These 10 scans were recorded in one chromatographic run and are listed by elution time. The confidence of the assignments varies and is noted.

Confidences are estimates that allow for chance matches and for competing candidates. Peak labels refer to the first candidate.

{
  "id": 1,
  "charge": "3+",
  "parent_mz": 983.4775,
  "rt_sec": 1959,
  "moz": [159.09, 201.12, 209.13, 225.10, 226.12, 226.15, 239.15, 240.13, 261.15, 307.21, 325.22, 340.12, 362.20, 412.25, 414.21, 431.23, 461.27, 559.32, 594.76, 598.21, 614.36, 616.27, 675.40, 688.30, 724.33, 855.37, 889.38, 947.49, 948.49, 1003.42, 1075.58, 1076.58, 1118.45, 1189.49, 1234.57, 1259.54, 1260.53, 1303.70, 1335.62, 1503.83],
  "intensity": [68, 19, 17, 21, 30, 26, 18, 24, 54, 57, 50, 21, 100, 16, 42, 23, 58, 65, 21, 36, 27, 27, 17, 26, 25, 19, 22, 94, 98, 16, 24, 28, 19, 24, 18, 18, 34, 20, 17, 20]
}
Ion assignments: 261.15 -> y4++, 947.49 -> y8+, 1075.58 -> y9+, 1303.70 -> y11+, 414.21 -> b3+, 616.27 -> b5+, 889.38 -> b7+, 1003.42 -> b8+, 594.76 -> b10++, 1259.54 -> b11+, 340.12 -> int. HSD, 688.30 -> int. PQNSNF, 159.09 -> imm W, 948.49 -> y8+ isotope, 1076.58 -> y9+ isotope
Top candidate: LYHSDIC[+57.0215]NNAAWTVVQ[+0.9840]KPQNSNFIK - 0.35; else LYHSDIC[+57.0215]NN[+0.9840]AAWTVVQKPQNSNFIK - 0.20; else LYHSDIC[+57.0215]NNAAWTVVQKPQN[+0.9840]SNFIK - 0.10; else LYHSDIC[+57.0215]NNAAWTVVQKPQNSN[+0.9840]FIK - 0.10
Neutral mass: 2947.411 Da

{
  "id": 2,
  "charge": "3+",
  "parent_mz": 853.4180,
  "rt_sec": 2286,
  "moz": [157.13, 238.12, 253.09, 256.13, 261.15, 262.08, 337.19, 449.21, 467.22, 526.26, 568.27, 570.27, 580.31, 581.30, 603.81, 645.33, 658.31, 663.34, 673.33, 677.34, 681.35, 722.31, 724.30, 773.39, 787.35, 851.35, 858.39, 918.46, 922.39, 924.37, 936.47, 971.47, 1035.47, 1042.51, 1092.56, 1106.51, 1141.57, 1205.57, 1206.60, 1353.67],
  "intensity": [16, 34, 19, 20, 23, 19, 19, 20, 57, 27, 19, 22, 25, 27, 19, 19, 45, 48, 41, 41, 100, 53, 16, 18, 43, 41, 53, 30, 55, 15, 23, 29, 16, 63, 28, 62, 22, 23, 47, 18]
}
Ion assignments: 261.15 -> y2+, 722.31 -> y6+, 851.35 -> y7+, 922.39 -> y8+, 1035.47 -> y9+, 1106.51 -> y10+, 1205.57 -> y11+, 467.22 -> b4+, 580.31 -> b5+, 681.35 -> b6+, 936.47 -> b9+, 1092.56 -> b11+, 1206.60 -> b12+, 603.81 -> b12++, 1353.67 -> b13+, 677.34 -> b13++, 658.31 -> y6-CH4SO+, 787.35 -> y7-CH4SO+, 858.39 -> y8-CH4SO+, 971.47 -> y9-CH4SO+, 1042.51 -> y10-CH4SO+, 449.21 -> b4-H2O+, 663.34 -> b6-H2O+, 918.46 -> b9-H2O+, 238.12 -> int. TPG-H2O, 253.09 -> int. HD, 256.13 -> int. TPG, 262.08 -> int. NM[+15.9949], 526.26 -> int. PGTVGN
Top candidate: LTHDLTPGTVGNFVALAEGNM[+15.9949]E[+14.0157]NK - 0.85
Molecular formula: C110H176N30O38S
Bonds covered: 13 of 23
Neutral mass: 2557.232 Da

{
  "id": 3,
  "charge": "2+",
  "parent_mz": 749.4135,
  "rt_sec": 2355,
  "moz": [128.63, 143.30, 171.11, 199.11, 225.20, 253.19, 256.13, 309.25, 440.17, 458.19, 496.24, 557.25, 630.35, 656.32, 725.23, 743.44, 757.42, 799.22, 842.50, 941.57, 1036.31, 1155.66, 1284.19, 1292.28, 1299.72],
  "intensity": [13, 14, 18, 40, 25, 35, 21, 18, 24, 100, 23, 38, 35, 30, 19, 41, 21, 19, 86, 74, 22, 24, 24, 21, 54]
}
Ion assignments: 630.35 -> y6+, 743.44 -> y7+, 842.50 -> y8+, 941.57 -> y9+, 1155.66 -> y11+, 1299.72 -> y13+, 199.11 -> b2+, 256.13 -> b3+, 458.19 -> b5+, 557.25 -> b6+, 656.32 -> b7+, 440.17 -> b5-H2O+, 171.11 -> a2+
Top candidate: [+26.0157]-TAGSDVVVITSGIPR - 0.85
Bonds covered: 8 of 14
Neutral mass: 1496.812 Da

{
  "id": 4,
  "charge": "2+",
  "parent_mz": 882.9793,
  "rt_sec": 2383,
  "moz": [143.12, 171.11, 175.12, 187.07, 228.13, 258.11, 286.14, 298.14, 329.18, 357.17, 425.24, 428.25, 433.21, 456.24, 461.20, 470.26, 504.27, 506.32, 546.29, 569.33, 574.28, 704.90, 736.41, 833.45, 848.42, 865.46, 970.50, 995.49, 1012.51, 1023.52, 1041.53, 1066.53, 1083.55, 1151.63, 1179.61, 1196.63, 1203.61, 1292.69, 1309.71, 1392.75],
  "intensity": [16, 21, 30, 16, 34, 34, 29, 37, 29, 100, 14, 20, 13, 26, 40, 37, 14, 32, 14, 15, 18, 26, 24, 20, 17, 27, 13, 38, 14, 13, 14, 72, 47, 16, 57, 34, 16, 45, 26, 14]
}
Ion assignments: 175.12 -> y1+, 506.32 -> y3+, 736.41 -> y5+, 1012.51 -> y7+, 1083.55 -> y8+, 1196.63 -> y9+, 1309.71 -> y10+, 704.90 -> y11++, 833.45 -> y14++, 171.11 -> b2+, 228.13 -> b3+, 357.17 -> b4+, 456.24 -> b5+, 569.33 -> b6+, 848.42 -> y6-NH3+, 995.49 -> y7-NH3+, 1066.53 -> y8-NH3+, 1179.61 -> y9-NH3+, 1292.69 -> y10-NH3+, 143.12 -> a2+, 329.18 -> a4+, 428.25 -> a5+, 187.07 -> int. GE, 258.11 -> int. AGE, 286.14 -> int. GEV
Top candidate: VAGEVLIAFETEFR[+28.0313]R - 0.85
Molecular formula: C81H129N21O23
Bonds covered: 11 of 14
Neutral mass: 1763.944 Da

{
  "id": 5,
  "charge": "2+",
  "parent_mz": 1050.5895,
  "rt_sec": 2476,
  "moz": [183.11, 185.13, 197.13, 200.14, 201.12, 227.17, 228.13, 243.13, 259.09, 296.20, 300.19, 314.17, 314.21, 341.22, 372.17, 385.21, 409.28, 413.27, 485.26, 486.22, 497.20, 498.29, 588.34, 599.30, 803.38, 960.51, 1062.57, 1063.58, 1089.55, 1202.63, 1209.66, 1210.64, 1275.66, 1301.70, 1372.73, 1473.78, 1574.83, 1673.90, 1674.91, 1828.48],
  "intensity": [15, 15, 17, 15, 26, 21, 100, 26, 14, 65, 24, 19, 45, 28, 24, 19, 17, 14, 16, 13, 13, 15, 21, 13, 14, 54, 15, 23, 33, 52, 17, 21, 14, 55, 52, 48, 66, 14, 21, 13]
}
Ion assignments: 588.34 -> y5+, 960.51 -> y9+, 1089.55 -> y10+, 1202.63 -> y11+, 1301.70 -> y12+, 1372.73 -> y13+, 1473.78 -> y14+, 1574.83 -> y15+, 1673.90 -> y16+, 227.17 -> b2+, 314.21 -> b3+, 296.20 -> b3-H2O+, 409.28 -> b4-H2O+, 183.11 -> int. LS-H2O, 201.12 -> int. LS, 243.13 -> int. IE, 300.19 -> int. SLV, 413.27 -> int. LSLV, 1674.91 -> y16+ isotope
Top candidate: ILSLVTTAVIEGLSDR[+28.0313]GAEK - 0.85
Molecular formula: C92H162N24O31
Bonds covered: 11 of 19
Neutral mass: 2099.164 Da

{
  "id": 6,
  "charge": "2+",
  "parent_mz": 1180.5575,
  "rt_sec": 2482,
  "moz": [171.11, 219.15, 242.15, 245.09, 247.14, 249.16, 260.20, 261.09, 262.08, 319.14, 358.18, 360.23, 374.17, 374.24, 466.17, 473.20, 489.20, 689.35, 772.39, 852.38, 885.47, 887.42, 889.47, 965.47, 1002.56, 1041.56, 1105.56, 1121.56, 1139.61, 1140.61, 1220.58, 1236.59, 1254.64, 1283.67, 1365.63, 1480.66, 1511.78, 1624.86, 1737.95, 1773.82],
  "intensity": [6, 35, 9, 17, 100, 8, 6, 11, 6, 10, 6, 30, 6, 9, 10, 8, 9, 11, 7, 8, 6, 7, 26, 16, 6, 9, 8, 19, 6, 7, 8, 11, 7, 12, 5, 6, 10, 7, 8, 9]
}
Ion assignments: 260.20 -> y2+, 374.24 -> y3+, 689.35 -> y6+, 852.38 -> y7+, 965.47 -> y8+, 1121.56 -> y10+, 1236.59 -> y11+, 1365.63 -> y12+, 1480.66 -> y13+, 247.14 -> b2+, 360.23 -> b3+, 1773.82 -> y16-CH4SO+, 219.15 -> a2+, 245.09 -> int. PM[+15.9949], 358.18 -> int. PM[+15.9949]L, 473.20 -> int. PM[+15.9949]LD
Top candidate: VFLYPM[+15.9949]LDEDGVLM[+31.9898]NSNNLK - 0.90
Molecular formula: C103H162N24O35S2
Bonds covered: 11 of 19
Neutral mass: 2359.100 Da

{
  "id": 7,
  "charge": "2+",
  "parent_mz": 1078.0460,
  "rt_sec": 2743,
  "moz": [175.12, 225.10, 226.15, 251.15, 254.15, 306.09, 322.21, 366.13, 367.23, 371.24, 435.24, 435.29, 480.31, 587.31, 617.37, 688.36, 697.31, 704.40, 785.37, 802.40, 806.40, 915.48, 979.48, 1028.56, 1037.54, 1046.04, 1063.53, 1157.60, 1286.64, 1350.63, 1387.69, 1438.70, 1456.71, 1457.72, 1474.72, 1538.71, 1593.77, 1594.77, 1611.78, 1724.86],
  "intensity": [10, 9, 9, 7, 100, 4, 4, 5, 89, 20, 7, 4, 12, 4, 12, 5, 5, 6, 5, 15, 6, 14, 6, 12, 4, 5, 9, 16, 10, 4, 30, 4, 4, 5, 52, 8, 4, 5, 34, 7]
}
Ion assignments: 175.12 -> y1+, 435.24 -> y3+, 979.48 -> y8+, 1538.71 -> y13+, 254.15 -> b2+, 367.23 -> b3+, 480.31 -> b4+, 617.37 -> b5+, 704.40 -> b6+, 1063.53 -> b9+, 371.24 -> y3-CH4SO+, 587.31 -> y5-CH4SO+, 688.36 -> y6-CH4SO+, 802.40 -> y7-CH4SO+, 915.48 -> y8-CH4SO+, 1028.56 -> y9-CH4SO+, 1157.60 -> y10-CH4SO+, 1286.64 -> y11-CH4SO+, 1387.69 -> y12-CH4SO+, 1474.72 -> y13-CH4SO+, 1611.78 -> y14-CH4SO+, 1724.86 -> y15-CH4SO+, 226.15 -> a2+, 1046.04 -> precursor-CH4SO++, 225.10 -> int. HS, 251.15 -> int. LH
Top candidate: [+26.0157]-INLLHSTEELLNTTDLM[+15.9949]R - 0.85
Bonds covered: 9 of 17
Neutral mass: 2154.077 Da

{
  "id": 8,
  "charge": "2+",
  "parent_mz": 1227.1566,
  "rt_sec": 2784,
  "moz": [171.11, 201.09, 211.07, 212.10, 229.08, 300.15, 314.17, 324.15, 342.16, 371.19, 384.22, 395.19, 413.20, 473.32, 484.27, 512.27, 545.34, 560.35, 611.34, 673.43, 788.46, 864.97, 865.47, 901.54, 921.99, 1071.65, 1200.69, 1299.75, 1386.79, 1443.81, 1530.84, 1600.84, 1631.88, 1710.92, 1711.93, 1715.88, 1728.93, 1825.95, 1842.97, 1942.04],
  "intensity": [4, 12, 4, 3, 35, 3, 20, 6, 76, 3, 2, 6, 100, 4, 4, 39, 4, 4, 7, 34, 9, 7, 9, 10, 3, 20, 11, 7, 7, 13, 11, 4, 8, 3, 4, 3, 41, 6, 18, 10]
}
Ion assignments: 473.32 -> y4+, 560.35 -> y5+, 673.43 -> y6+, 788.46 -> y7+, 901.54 -> y8+, 1071.65 -> y10+, 1200.69 -> y11+, 1299.75 -> y12+, 1386.79 -> y13+, 1443.81 -> y14+, 1530.84 -> y15+, 1631.88 -> y16+, 1728.93 -> y17+, 864.97 -> y17++, 1842.97 -> y18+, 921.99 -> y18++, 1942.04 -> y19+, 229.08 -> b2+, 342.16 -> b3+, 413.20 -> b4+, 512.27 -> b5+, 611.34 -> b6+, 1710.92 -> y17-H2O+, 1711.93 -> y17-NH3+, 1825.95 -> y18-NH3+, 211.07 -> b2-H2O+, 324.15 -> b3-H2O+, 395.19 -> b4-H2O+, 201.09 -> a2+, 314.17 -> a3+, 484.27 -> a5+, 171.11 -> int. AV, 212.10 -> int. NP, 300.15 -> int. EGI, 384.22 -> int. AVVN, 865.47 -> y17++ isotope
Top candidate: [+42.0106]-DAIAVVNPTSGSVEGILDLSGLRK - 0.90
Molecular formula: C106H181N29O37
Bonds covered: 18 of 23
Neutral mass: 2452.299 Da

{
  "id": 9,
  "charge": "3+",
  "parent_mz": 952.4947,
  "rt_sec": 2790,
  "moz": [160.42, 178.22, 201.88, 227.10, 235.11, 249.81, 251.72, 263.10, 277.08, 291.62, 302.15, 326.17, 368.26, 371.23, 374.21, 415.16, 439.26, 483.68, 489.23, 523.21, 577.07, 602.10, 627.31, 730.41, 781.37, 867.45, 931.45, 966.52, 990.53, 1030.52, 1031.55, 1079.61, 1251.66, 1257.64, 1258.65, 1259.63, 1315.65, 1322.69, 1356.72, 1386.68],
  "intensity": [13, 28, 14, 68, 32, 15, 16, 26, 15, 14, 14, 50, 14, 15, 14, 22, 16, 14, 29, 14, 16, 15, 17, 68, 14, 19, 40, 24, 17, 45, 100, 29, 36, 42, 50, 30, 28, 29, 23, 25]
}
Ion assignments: 931.45 -> y8+, 1030.52 -> y9+, 1315.65 -> y12+, 1386.68 -> y13+, 730.41 -> b6+, 1031.55 -> b9+, 1257.64 -> b11+, 1356.72 -> b12+, 371.23 -> y3-NH3+, 966.52 -> y9-CH4SO+, 1251.66 -> y12-CH4SO+, 1322.69 -> y13-CH4SO+, 867.45 -> b8-NH3+, 227.10 -> int. PE, 277.08 -> int. M[+15.9949]E, 302.15 -> int. PGF, 326.17 -> int. DIP, 374.21 -> int. PIY, 415.16 -> int. D[-18.0106]GLM[+15.9949], 489.23 -> int. PIYD, 627.31 -> int. PGFPEV, 1258.65 -> b11+ isotope
Top candidate: KPIYDIPGFPEVLAGDLVD[-18.0106]GLM[+15.9949]EQIK - 0.25; else KPIYDIPGFPEVLAGDLVDGLM[+15.9949]E[-18.0106]QIK - 0.15
Neutral mass: 2854.462 Da

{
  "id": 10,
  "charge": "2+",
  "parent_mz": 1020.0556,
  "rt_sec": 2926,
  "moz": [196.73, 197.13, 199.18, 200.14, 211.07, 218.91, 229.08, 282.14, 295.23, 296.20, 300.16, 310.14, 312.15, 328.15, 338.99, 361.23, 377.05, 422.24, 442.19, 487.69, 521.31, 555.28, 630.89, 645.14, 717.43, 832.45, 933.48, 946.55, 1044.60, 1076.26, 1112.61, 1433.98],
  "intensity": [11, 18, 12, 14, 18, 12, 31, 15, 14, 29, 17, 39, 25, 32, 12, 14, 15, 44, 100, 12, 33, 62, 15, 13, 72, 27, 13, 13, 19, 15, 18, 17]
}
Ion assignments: 422.24 -> y3+, 521.31 -> y4+, 717.43 -> y6+, 832.45 -> y7+, 1044.60 -> y9+, 229.08 -> b2+, 328.15 -> b3+, 442.19 -> b4+, 555.28 -> b5+, 211.07 -> b2-H2O+, 310.14 -> b3-H2O+, 300.16 -> a3+, 197.13 -> int. PV, 296.20 -> int. PVV, 312.15 -> int. DPV
Top candidate: [+26.0157]-DSVNIIGNGVVIDPVVFQK - 0.90
Bonds covered: 9 of 18
Neutral mass: 2038.097 Da

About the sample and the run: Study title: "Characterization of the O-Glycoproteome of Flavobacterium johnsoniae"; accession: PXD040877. The origin of the sample is Flavobacterium johnsoniae UW101. Conditions of this sample: strain: UW101; material: soluble fraction; extract: SDS-PAGE gel bands, trypsin digest. Proteins were subjected to digestion with trypsin. Data acquired on Orbitrap Fusion Lumos.